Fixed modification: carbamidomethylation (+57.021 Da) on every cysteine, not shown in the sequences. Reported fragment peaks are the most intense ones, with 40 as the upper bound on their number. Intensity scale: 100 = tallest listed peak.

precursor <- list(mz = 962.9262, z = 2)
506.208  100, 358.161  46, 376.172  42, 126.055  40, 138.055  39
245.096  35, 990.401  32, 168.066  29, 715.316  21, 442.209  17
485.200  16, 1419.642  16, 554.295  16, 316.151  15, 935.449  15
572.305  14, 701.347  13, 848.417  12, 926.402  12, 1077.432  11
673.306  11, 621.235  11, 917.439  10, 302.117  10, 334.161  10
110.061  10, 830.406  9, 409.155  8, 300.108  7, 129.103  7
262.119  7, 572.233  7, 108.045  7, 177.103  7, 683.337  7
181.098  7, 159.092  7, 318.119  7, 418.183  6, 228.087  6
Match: ESNKLEFSPASNDPM(+15.99)GW
Assignment confidence: 50%
Other contenders: ESNKIEFSPASNDPM(+15.99)GW 50%
Leucine and isoleucine cannot be told apart here.
Measured neutral mass: 1923.838 Da
Peaks accounted for for the first candidate:
506.208  100 = y4, 358.161  46 = none, 376.172  42 = none, 126.055  40 = none, 138.055  39 = none
245.096  35 = internal PM(+15.99), 990.401  32 = y9, 168.066  29 = none, 715.316  21 = none, 442.209  17 = y4-CH4SO
485.200  16 = internal PASND, 1419.642  16 = b13, 554.295  16 = b5-H2O, 316.151  15 = none, 935.449  15 = b8
572.305  14 = b5, 701.347  13 = b6, 848.417  12 = b7, 926.402  12 = y9-CH4SO, 1077.432  11 = y10
673.306  11 = none, 621.235  11 = y5, 917.439  10 = b8-H2O, 302.117  10 = internal PM(+15.99)G, 334.161  10 = none
110.061  10 = none, 830.406  9 = b7-H2O, 409.155  8 = y3, 300.108  7 = none, 129.103  7 = none
262.119  7 = y2, 572.233  7 = none, 108.045  7 = none, 177.103  7 = none, 683.337  7 = b6-H2O
181.098  7 = none, 159.092  7 = Imm-W, 318.119  7 = none, 418.183  6 = none, 228.087  6 = none

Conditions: Derived from Legionella pneumophila. Digest: trypsin. Measured on Q Exactive (HCD).